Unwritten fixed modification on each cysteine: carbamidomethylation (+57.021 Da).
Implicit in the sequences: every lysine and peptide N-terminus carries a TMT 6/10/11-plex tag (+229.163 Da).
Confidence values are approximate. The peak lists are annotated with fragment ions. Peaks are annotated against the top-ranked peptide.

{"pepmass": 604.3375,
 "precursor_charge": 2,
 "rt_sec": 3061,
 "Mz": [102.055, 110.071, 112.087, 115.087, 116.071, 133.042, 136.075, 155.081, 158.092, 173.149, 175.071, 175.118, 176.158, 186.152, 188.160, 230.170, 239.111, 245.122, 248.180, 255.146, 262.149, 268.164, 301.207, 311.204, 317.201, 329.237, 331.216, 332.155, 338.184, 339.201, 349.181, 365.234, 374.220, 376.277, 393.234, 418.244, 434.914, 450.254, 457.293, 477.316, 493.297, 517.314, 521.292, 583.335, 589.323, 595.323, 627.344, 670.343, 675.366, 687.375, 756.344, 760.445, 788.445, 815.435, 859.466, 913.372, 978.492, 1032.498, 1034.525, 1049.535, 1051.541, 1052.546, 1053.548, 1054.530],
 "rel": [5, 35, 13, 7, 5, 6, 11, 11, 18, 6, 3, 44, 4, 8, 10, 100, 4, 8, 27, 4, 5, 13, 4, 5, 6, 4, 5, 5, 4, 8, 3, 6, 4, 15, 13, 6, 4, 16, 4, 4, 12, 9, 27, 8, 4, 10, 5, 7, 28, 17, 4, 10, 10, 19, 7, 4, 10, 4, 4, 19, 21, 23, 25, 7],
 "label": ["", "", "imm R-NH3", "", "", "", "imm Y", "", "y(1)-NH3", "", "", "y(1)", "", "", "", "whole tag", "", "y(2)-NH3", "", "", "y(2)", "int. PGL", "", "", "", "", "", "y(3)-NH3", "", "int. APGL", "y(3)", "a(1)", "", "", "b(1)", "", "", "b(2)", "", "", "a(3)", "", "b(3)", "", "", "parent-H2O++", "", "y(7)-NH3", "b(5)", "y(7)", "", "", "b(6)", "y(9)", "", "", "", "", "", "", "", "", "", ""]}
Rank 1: YGAPGLASSR
Probability: 99%
Modifications: only the fixed ones; Formula: C50[13C]4H87N14[15N]O16; Calculated mass: 1206.6560 Da; Precursor error: +3.7 ppm; Share of listed intensity explained: 52%; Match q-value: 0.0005; Organism: Bos taurus; Neutral mass: 1206.660 Da; Specificity: one end was not made by the enzyme

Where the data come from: Species sampled: Bos taurus. Sample details: strain: Holstein; material: blood plasma. The digestion used trypsin. The data come from Q Exactive Plus.